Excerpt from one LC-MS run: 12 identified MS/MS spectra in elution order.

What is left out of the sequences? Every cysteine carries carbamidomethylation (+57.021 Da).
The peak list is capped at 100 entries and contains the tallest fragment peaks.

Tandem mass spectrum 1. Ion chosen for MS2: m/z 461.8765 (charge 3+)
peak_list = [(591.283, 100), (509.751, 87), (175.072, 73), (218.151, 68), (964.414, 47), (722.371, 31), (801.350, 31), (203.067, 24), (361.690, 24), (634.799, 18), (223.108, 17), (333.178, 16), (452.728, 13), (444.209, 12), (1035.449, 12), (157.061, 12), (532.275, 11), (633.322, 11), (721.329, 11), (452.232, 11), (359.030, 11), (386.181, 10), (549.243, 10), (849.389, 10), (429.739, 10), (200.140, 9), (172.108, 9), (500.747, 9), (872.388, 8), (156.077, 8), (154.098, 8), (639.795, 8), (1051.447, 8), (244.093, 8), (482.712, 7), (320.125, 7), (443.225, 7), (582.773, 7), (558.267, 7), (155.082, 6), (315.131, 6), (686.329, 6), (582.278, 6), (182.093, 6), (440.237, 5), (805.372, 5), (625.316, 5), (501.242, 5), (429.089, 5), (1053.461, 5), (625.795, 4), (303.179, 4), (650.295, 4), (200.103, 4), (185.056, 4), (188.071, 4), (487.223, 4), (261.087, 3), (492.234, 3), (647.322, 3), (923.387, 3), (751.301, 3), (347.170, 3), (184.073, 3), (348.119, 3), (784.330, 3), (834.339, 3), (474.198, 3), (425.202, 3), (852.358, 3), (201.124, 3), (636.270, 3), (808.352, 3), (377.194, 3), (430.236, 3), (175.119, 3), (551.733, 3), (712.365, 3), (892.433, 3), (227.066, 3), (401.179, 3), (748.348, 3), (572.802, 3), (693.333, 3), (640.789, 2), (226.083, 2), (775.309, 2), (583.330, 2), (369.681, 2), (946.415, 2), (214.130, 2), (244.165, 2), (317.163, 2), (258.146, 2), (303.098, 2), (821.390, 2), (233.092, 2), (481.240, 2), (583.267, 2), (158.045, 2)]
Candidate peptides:
* DSYGRGDTAQDAK | almost certain
Formula: C55H86N18O24; Cleavages seen: 11 of 12
Fragment assignments: int AQ-28 = 172.108, a2 = 175.072, b2-18 = 185.056, int AQ = 200.103, y2-18 = 200.140, y2-17 = 201.124, b2 = 203.067, int GR = 214.130, y2 = 218.151, int QD = 244.093, int AQD = 315.131, y6^2 = 317.163, y3 = 333.178, b3-18 = 348.119, int YGR = 377.194, int GRGD = 386.181, y4-18 = 443.225, y4-17 = 444.209, y9^2 = 481.240, y10-18^2 = 500.747, y10-17^2 = 501.242, y10^2 = 509.751, y5 = 532.275, y11-18^2 = 582.278, y11-17^2 = 582.773, y11^2 = 591.283, y12-18^2 = 625.795, y6 = 633.322, y12^2 = 634.799, b6 = 636.270, y7 = 748.348, b7 = 751.301, y8 = 805.372, b8-18 = 834.339, b8 = 852.358, b9 = 923.387, b10 = 1051.447

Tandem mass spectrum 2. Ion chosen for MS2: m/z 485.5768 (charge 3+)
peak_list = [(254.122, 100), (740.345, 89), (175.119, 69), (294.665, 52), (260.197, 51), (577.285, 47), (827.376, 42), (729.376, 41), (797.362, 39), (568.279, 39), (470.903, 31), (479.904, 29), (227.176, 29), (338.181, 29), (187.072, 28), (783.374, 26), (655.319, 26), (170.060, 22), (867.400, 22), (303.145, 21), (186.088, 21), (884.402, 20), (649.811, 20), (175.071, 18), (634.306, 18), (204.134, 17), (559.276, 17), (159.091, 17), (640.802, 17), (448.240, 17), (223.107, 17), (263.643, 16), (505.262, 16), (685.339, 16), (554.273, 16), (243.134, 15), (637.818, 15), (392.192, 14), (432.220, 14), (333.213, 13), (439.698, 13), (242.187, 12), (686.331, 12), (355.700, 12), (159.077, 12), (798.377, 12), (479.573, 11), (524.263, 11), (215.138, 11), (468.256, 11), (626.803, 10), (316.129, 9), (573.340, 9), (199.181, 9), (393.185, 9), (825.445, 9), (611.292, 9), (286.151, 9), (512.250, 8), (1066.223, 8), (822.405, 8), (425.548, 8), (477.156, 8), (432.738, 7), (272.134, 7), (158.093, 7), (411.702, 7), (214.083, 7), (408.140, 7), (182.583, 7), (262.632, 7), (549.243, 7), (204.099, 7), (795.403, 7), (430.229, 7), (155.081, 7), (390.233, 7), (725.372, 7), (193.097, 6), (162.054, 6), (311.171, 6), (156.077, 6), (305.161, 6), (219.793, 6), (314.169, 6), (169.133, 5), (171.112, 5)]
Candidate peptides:
* YRSFTPDRQER | almost certain
Formula: C62H95N21O20; Cleavages seen: 6 of 10
Fragment assignments: y1-17 = 158.093, y1 = 175.119, y2-18 = 286.151, y4^2 = 294.665, b2-17 = 303.145, y6-17^2 = 392.192, y3 = 432.220, parent-18^3 = 479.573, parent-17^3 = 479.904, b8^2 = 512.250, b4 = 554.273, y9-18^2 = 559.276, y9^2 = 568.279, y10-17^2 = 637.818, b10^2 = 640.802, b5 = 655.319, y5-18 = 685.339, y6-17 = 783.374, b7 = 867.400

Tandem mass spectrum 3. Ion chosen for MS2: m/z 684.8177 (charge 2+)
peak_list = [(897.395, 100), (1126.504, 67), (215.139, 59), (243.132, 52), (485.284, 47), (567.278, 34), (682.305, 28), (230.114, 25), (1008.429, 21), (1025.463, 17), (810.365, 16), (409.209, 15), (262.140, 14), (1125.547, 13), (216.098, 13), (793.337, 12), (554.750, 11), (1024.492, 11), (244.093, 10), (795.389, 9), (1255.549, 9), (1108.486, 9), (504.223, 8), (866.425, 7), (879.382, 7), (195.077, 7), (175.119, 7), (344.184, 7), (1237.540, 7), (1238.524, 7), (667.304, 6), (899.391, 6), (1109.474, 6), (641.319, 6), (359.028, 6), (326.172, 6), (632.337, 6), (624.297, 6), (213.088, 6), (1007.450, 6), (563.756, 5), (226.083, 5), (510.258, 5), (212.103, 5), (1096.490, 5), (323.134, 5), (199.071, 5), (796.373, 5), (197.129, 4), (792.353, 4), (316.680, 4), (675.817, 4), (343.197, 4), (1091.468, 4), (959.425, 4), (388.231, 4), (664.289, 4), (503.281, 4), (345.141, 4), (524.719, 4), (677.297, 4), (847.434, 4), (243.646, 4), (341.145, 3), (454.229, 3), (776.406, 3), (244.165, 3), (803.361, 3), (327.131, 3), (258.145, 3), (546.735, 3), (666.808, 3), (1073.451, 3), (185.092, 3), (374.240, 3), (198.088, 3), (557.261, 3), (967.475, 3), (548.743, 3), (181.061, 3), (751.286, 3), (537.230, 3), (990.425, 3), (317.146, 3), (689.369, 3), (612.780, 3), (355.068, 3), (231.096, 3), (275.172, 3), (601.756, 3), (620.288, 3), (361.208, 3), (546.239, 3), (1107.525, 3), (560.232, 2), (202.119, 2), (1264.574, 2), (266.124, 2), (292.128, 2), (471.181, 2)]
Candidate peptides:
* NETGTAYEEVQK | highly likely
Formula: C57H89N15O24; Cleavages seen: 8 of 11
Fragment assignments: a2 = 216.098, b2-18 = 226.083, b2 = 244.093, y2-17 = 258.145, y2 = 275.172, a3 = 317.146, b3-18 = 327.131, b3 = 345.141, y3 = 374.240, y4 = 503.281, parent-18^2 = 675.817, y6 = 795.389, y7 = 866.425, y8 = 967.475, y9 = 1024.492, y10-18 = 1107.525, y10 = 1125.547

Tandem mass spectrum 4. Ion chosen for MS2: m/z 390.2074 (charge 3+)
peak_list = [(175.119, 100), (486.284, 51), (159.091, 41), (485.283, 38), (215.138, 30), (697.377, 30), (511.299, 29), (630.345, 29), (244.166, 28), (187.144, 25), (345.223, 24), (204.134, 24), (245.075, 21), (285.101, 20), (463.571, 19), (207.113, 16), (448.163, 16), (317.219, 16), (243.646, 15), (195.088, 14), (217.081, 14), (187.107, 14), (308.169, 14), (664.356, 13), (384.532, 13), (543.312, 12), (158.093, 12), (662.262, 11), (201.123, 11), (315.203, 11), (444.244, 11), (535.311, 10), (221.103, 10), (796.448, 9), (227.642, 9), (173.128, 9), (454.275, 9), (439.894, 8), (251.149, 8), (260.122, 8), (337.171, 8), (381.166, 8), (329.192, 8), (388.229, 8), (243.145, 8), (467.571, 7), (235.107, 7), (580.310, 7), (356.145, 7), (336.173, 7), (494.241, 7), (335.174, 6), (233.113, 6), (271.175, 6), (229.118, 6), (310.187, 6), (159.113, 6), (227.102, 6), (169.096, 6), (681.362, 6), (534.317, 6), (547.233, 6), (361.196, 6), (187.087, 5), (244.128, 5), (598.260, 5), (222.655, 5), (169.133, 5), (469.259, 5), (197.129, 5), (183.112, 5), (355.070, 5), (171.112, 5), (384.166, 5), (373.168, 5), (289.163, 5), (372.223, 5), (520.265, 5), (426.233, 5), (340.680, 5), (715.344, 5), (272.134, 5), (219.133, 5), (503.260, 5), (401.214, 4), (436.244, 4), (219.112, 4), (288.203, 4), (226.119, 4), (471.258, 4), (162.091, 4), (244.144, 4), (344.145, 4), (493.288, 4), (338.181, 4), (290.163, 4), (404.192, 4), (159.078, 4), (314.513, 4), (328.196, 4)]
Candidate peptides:
* KDEVWGHLGK | almost certain
Formula: C53H81N15O15; Cleavages seen: 7 of 9
Fragment assignments: imm W = 159.091, y3^2 = 159.113, b3^2 = 187.087, y2-17 = 187.107, y2 = 204.134, y4-17^2 = 219.133, b2-18 = 226.119, b2-17 = 227.102, y4^2 = 227.642, b2 = 244.128, int GHL = 308.169, y3 = 317.219, y6-17^2 = 340.680, int DEV = 344.145, b3-17 = 356.145, b3 = 373.168, int WGH = 381.166, parent-17^3 = 384.532, y4 = 454.275, y5 = 511.299, y6 = 697.377, b6 = 715.344, y7 = 796.448

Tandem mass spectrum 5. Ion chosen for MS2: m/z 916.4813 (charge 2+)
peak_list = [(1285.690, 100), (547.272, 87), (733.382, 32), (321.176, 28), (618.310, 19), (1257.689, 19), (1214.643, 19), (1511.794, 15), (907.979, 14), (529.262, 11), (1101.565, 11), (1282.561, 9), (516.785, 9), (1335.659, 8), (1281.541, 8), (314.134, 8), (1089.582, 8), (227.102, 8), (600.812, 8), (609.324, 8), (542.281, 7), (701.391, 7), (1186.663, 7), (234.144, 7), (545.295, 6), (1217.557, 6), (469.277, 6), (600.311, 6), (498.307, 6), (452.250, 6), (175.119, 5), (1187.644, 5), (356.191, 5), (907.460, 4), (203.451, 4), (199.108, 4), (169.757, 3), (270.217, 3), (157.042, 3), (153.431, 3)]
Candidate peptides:
* LVERPQNYTLAPESSK | highly likely
Formula: C80H130N22O27; Cleavages seen: 6 of 15
Fragment assignments: int PE-28 = 199.108, int PE = 227.102, y2 = 234.144, int PES = 314.134, y3 = 321.176, b4 = 498.307, y5-18 = 529.262, b9-18^2 = 542.281, y5 = 547.272, y6 = 618.310, parent-17^2 = 907.979, b9 = 1101.565, a10 = 1186.663, b10 = 1214.643, a11 = 1257.689, b11 = 1285.690, b13 = 1511.794

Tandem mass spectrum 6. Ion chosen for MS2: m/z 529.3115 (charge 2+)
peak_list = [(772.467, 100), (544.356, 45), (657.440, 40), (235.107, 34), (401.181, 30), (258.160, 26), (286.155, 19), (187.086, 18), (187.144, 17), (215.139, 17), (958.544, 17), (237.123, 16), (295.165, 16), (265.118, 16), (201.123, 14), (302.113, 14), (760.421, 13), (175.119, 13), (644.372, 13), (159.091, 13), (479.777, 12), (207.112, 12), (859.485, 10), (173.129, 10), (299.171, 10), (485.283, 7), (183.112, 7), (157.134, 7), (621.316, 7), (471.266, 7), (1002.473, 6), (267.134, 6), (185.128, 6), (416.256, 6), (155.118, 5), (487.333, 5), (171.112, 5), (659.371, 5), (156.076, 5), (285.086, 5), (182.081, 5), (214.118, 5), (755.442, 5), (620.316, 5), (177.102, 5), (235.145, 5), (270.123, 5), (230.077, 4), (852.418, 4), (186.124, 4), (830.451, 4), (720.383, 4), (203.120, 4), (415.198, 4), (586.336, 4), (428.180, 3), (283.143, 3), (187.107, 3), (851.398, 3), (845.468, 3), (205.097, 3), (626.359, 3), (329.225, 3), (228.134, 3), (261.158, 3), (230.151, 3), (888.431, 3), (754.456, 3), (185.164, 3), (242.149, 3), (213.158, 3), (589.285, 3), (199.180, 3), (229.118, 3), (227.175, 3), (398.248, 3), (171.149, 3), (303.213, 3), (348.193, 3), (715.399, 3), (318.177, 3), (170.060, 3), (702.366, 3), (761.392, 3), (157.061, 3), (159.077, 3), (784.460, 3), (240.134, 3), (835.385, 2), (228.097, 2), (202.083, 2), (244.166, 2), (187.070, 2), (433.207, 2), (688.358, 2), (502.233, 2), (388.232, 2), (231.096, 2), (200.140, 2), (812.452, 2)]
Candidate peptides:
* VWDIGALRK | almost certain
Formula: C49H80N14O12; Cleavages seen: 6 of 8
Fragment assignments: imm W = 159.091, int IGA = 242.149, a2 = 258.160, b2 = 286.155, y2 = 303.213, y6^2 = 329.225, int GALR = 398.248, b3 = 401.181, int WDI = 415.198, y8-17^2 = 471.266, y8^2 = 479.777, y4 = 487.333, y5 = 544.356, y6 = 657.440, y7-18 = 754.456, y7-17 = 755.442, y7 = 772.467, y8 = 958.544

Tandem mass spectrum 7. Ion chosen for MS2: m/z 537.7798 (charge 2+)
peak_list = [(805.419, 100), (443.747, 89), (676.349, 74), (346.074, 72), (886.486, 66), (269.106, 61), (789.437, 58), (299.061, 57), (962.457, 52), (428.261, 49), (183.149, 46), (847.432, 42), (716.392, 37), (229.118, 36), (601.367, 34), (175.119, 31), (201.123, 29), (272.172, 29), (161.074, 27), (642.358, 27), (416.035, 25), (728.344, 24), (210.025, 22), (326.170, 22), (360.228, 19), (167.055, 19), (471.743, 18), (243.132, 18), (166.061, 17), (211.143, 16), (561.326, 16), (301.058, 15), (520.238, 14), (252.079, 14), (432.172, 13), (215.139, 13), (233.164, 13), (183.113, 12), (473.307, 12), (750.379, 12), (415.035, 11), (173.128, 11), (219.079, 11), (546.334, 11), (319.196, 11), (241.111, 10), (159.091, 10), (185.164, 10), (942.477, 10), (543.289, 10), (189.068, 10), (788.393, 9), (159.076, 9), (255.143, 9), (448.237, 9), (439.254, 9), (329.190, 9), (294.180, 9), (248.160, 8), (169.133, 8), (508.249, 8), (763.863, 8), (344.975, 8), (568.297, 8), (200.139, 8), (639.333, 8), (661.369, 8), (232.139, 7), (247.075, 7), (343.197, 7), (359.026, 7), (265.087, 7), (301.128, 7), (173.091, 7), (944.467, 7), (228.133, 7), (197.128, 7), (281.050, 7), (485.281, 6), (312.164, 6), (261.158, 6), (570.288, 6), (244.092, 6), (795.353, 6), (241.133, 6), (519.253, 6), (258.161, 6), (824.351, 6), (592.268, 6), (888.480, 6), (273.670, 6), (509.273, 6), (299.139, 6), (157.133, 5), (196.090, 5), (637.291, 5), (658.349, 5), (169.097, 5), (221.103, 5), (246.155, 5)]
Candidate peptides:
* GMPLDLEATK | almost certain
Formula: C46H79N11O16S; Cleavages seen: 8 of 9
Fragment assignments: a2 = 161.074, b2 = 189.068, y2 = 248.160, y3 = 319.196, int PLD = 326.170, int PLDL = 439.254, y8^2 = 443.747, y4 = 448.237, y9^2 = 509.273, y5 = 561.326, int PLDLE = 568.297, int PLDLEA = 639.333, y6-18 = 658.349, y6 = 676.349, y7 = 789.437, y8 = 886.486

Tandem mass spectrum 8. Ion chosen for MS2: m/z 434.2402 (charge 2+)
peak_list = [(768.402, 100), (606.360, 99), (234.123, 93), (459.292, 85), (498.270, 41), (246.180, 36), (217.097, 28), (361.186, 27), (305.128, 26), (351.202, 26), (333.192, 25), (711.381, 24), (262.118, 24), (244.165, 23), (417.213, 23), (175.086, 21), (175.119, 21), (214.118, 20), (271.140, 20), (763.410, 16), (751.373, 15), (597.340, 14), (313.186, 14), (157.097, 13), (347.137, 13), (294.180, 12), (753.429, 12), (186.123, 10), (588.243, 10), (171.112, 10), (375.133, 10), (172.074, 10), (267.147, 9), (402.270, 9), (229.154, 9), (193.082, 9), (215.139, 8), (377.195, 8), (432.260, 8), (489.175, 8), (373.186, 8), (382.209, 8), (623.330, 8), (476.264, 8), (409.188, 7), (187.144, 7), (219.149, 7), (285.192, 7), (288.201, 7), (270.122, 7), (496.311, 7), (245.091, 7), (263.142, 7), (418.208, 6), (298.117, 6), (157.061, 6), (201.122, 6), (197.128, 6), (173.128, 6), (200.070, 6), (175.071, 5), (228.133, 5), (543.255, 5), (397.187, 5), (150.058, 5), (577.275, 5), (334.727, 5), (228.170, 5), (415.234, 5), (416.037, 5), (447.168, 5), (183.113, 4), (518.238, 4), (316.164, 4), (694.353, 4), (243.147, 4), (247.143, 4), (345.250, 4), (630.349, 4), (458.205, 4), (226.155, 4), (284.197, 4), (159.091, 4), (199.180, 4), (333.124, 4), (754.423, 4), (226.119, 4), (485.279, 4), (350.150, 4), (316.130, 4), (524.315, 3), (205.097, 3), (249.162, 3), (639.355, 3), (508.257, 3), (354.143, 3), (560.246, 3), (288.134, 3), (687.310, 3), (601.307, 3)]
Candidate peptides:
* NFFGGVVK | almost certain
Formula: C42H62N10O10; Cleavages seen: 6 of 7
Fragment assignments: int GGV = 214.118, y2-18 = 228.170, y2-17 = 229.154, a2 = 234.123, b2-17 = 245.091, y2 = 246.180, b2 = 262.118, int GGVV = 313.186, y3 = 345.250, int FGGV = 361.186, y4 = 402.270, b3 = 409.188, y5 = 459.292, y6 = 606.360, y7 = 753.429

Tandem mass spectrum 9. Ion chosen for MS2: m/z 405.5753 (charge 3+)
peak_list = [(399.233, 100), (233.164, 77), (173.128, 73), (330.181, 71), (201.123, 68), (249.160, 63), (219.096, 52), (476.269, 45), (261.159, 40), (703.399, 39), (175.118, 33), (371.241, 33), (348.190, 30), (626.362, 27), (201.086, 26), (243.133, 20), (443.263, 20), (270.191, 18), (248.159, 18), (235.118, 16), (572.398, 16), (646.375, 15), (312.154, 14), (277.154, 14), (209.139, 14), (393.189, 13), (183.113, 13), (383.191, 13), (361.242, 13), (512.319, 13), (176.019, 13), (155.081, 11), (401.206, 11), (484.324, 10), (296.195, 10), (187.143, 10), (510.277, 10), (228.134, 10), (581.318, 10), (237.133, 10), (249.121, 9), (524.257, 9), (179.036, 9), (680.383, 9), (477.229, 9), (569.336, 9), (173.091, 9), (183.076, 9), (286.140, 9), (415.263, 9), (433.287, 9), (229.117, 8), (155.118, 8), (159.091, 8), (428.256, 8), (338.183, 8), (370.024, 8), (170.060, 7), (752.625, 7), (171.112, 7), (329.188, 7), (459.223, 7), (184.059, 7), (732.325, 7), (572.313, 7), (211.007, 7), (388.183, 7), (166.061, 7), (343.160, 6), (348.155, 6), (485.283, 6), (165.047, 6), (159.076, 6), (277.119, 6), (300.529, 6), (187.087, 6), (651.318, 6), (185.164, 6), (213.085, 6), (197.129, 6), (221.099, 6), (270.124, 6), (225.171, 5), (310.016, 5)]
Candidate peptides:
* RLEIGGLDLTK | almost certain
Formula: C53H95N15O17; Cleavages seen: 8 of 10
Fragment assignments: int IGG = 228.134, y2 = 248.159, b2 = 270.191, int GLD = 286.140, int GGLD = 343.160, y3 = 361.242, a3 = 371.241, b3 = 399.233, y4 = 476.269, a4 = 484.324, b4 = 512.319, b5 = 569.336, b6 = 626.362, y6 = 646.375, y7 = 703.399

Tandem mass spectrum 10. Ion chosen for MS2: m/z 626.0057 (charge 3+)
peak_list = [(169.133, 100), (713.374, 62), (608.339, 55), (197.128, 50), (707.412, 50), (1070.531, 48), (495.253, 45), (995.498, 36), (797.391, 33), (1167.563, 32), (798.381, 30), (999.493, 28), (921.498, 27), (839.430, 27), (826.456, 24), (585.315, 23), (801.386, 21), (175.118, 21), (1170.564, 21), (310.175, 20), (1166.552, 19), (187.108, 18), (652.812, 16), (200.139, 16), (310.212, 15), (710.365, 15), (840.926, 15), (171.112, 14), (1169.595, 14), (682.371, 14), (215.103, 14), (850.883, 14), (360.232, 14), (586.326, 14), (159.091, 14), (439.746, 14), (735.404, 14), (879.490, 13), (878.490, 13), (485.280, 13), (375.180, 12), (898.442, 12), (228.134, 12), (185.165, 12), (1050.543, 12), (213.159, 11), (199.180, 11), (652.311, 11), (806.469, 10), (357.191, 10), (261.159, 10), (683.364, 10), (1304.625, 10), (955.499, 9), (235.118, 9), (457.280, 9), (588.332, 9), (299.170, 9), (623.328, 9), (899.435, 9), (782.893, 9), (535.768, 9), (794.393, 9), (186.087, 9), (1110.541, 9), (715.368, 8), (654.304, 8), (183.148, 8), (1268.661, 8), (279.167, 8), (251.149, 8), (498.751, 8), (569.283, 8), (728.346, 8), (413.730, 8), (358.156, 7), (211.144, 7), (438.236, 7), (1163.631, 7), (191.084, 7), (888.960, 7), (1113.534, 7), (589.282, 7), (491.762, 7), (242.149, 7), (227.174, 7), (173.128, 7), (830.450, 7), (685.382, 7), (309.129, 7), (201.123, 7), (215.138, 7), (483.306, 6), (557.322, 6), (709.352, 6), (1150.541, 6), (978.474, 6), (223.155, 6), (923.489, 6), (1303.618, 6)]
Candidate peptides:
* SMRPLQLEDVVLGQYK | almost certain
Formula: C83H138N22O25S; Cleavages seen: 11 of 15
Fragment assignments: a2 = 191.084, int LGQ = 299.170, y2 = 310.175, b6^2 = 357.191, b3-17 = 358.156, b3 = 375.180, b7^2 = 413.730, y3 = 438.236, y4 = 495.253, b9^2 = 535.768, a5 = 557.322, b5 = 585.315, y5 = 608.339, b12-18^2 = 682.371, a6 = 685.382, y6 = 707.412, b6 = 713.374, y7 = 806.469, b7 = 826.456, y8 = 921.498, b8 = 955.499, y9 = 1050.543, b9 = 1070.531, y10 = 1163.631, b10 = 1169.595, b11 = 1268.661

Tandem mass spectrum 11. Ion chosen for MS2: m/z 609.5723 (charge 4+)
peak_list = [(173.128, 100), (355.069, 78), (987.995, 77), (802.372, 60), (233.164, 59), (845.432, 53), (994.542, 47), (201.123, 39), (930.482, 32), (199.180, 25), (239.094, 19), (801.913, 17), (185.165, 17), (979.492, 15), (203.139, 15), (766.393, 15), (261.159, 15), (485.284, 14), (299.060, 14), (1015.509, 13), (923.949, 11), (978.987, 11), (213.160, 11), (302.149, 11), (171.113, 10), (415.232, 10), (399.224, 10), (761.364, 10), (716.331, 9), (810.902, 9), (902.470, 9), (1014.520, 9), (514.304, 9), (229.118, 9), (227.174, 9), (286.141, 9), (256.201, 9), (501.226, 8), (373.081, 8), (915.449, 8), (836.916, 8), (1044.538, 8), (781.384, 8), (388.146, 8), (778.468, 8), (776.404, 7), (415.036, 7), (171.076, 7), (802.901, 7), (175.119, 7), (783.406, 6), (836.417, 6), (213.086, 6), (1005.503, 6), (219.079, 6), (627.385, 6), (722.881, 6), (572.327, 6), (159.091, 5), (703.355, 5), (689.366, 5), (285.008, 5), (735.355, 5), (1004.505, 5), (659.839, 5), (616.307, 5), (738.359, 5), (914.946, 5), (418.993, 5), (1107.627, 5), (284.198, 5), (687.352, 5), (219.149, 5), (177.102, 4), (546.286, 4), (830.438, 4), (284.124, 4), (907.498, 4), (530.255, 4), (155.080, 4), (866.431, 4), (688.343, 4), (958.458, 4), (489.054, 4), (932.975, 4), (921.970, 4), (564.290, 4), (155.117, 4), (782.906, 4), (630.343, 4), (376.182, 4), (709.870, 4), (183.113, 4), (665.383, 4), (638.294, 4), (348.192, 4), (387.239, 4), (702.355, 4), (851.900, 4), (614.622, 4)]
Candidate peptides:
* TVFIDGLSASWDEDRVRDLLK | almost certain
Formula: C108H171N29O35; Cleavages seen: 9 of 20
Fragment assignments: imm W = 159.091, a2 = 173.128, b2-18 = 183.113, b2 = 201.123, int IDG = 286.141, b3 = 348.192, int IDGL = 399.224, y9^2 = 572.327, y5-17 = 627.385, y11^2 = 722.881, y12^2 = 766.393, y13^2 = 801.913, y14-18^2 = 836.417, y14-17^2 = 836.916, y14^2 = 845.432, y16-17^2 = 921.970, y16^2 = 930.482, y17-18^2 = 978.987, y17-17^2 = 979.492, y17^2 = 987.995, y18^2 = 1044.538

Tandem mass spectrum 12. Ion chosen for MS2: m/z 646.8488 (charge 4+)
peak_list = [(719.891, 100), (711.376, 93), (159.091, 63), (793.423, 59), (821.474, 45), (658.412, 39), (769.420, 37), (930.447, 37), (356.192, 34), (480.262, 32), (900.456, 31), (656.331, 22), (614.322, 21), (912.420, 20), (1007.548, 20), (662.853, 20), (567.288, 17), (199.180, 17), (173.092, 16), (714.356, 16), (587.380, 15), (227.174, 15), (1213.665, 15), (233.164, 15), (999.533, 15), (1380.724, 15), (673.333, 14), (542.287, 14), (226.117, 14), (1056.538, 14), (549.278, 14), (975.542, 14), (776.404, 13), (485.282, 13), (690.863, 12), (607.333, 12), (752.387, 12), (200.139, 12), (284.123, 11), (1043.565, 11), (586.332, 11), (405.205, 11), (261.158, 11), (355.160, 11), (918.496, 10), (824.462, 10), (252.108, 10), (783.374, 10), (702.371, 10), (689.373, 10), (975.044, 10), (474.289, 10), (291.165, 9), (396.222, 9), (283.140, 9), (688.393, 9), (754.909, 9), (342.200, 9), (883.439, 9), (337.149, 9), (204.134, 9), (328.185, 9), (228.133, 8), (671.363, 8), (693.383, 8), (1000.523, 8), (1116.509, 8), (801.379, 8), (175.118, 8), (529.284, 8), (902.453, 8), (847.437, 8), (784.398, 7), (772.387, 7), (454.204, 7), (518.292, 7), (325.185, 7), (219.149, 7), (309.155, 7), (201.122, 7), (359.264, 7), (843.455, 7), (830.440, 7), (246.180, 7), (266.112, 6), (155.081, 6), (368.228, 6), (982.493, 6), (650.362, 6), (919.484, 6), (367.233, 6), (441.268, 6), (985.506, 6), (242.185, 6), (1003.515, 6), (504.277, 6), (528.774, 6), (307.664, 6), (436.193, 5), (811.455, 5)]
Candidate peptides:
* NLKQGDIMVFPQGLLHFQINSGK | almost certain
Formula: C117H186N32O32S; Cleavages seen: 14 of 22
Fragment assignments: a2 = 200.139, y2 = 204.134, b2 = 228.133, int PQG = 283.140, y3 = 291.165, int QIN = 356.192, int PQGL = 396.222, y4 = 405.205, y13^3 = 480.262, y5 = 518.292, y14^3 = 529.284, y11^2 = 607.333, b6 = 656.331, y12-17^2 = 662.853, y12^2 = 671.363, y13-17^2 = 711.376, y13^2 = 719.891, b7-17 = 752.387, b7 = 769.420, y7 = 793.423, b8-17 = 883.439, b8 = 900.456, b9-17 = 982.493, b9 = 999.533, y9 = 1043.565, y11 = 1213.665

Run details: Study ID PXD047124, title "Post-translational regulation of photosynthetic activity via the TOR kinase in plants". Biological source: Nicotiana benthamiana. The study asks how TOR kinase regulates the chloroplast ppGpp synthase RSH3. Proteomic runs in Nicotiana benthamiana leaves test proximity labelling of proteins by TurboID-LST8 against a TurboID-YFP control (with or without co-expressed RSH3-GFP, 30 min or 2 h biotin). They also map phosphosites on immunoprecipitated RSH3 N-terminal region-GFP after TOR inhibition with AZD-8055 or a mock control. Sample conditions: material: leaf; treatment: AZD-8055 (TOR inhibitor); dose: 10 µM. Protease used: trypsin. Instrument = Q Exactive; fragmentation = HCD.